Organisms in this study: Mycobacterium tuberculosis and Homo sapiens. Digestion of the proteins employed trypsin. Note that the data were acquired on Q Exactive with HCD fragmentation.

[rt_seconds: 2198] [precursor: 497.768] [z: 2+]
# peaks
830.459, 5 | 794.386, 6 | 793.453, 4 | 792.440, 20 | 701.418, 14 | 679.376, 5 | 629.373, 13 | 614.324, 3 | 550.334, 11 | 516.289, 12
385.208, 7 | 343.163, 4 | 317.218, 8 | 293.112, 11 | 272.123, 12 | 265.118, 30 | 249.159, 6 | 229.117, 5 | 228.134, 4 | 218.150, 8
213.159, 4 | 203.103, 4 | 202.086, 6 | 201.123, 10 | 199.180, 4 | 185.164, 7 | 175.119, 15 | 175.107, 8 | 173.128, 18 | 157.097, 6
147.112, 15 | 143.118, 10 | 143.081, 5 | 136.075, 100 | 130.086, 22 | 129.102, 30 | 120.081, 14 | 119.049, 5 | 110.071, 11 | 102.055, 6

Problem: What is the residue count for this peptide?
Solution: Peptide length = 8 residues.

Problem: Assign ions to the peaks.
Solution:
136.075  Imm-Y
792.440  y6
175.119  y1
629.373  y5
516.289  y4
175.107  a2
203.103  b2

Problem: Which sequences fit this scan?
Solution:
1. TTYLNVQR (almost certain)

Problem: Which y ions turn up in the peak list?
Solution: y1, y4, y5 and y6.

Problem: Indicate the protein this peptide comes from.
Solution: Alpha-1-acid glycoprotein 1 (ORM1, P02763, Homo sapiens), residues 94 to 101.